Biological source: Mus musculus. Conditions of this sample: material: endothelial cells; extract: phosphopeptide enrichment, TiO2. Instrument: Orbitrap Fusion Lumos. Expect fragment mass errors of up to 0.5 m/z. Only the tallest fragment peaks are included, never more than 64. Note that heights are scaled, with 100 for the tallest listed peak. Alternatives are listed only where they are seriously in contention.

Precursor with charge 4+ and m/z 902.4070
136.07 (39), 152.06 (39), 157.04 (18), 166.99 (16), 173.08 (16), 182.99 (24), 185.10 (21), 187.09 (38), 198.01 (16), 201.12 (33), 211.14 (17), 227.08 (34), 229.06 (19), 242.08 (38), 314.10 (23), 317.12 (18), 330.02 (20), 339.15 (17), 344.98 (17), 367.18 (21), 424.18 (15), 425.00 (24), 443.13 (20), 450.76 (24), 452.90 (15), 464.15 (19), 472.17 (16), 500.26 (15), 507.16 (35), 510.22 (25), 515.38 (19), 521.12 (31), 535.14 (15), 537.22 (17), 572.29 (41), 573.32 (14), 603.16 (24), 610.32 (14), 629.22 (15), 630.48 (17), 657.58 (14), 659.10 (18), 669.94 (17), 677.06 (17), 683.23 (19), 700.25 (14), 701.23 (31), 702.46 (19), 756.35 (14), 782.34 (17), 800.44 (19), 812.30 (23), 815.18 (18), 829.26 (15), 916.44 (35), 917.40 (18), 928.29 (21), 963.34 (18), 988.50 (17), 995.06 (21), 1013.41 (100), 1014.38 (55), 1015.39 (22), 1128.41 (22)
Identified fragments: -
Assignment: unknown
Precursor neutral mass: 3605.599 Da